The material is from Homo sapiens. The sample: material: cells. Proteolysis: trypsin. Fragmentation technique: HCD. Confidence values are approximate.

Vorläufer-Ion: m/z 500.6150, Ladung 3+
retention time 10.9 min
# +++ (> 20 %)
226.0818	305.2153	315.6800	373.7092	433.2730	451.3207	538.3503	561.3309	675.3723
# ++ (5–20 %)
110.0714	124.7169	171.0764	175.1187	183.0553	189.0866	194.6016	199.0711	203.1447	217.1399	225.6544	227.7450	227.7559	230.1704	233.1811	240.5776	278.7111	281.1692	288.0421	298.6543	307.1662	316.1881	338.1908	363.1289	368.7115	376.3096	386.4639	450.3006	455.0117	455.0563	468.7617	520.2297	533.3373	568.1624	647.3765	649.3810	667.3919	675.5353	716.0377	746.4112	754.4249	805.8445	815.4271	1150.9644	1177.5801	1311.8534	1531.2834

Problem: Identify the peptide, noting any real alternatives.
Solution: [+304.2071]-QQNASESK[+304.2071]
Assignment confidence: firm
Also possible: nothing close

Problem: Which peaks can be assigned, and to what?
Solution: y1 451.3207, y2 538.3503, y3 667.3919, y4 754.4249, b1 433.2730, b2 561.3309, b3 675.3723, b4 746.4112, y3-H2O 649.3810, y4-H2O++ 368.7115, b5-H2O 815.4271, a2 533.3373, a3 647.3765, intact tag 305.2153

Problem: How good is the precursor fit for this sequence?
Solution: From the calculated m/z, 500.6152, an error of -0.3 ppm follows.

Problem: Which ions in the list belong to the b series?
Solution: b1, b2, b3 and b4.

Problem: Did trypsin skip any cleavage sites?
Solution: Zero missed sites.

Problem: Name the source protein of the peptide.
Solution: ATPase family AAA domain-containing protein 2 (ATAD2, Q6PL18), residues 1229 to 1236.